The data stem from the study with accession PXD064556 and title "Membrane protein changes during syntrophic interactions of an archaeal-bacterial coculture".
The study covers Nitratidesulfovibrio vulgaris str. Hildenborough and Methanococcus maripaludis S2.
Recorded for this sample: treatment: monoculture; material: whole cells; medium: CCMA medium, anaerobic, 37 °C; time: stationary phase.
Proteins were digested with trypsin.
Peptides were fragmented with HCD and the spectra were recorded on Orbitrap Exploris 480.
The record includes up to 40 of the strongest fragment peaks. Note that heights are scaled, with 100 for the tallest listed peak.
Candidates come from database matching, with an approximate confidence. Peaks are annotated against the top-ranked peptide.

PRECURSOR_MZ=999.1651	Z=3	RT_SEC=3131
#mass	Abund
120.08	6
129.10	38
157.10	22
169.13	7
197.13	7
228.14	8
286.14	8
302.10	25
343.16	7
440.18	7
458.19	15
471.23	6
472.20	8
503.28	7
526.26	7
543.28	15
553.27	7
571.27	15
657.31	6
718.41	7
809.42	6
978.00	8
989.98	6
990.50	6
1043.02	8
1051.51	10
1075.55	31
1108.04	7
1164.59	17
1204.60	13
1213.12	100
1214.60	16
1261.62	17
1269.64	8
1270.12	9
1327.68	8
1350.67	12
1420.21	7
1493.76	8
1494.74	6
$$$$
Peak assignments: {"y20²⁺": 1213.12, "a2": 129.10, "y9": 1075.55, "int. ADD": 302.10, "b2": 157.10, "y19²⁺": 1164.59, "y10": 1261.62, "b5": 458.19, "a6": 543.28, "b6": 571.27, "y20-NH3²⁺": 1204.60, "y12-H2O": 1493.76, "y21²⁺": 1269.64, "int. VAD": 286.14, "b3": 228.14, "y16²⁺": 978.00, "b4": 343.16, "y4": 503.28, "y18²⁺": 1108.04, "y6": 718.41, "b5-H2O": 440.18, "b6-H2O": 553.27, "int. PLMEW": 657.31, "y12-NH3": 1494.74, "int. PLME": 471.23}
Interpretation: GVADDIPLMEWLSGHIWPMESKLNEK
Confidence: 90%
Next best: -
Modifications: none
Formula: C135H207N33O40S2
Mass error: +3.8 ppm
Share of listed intensity explained: 77%
Bond coverage: 12 of 25
Species: Methanococcus maripaludis
Observed mass: 2994.473 Da
Order not fixed by the main ion series: G1-V2, M9-E10, W11-I16, P18-E20, S21-K22, L23-K26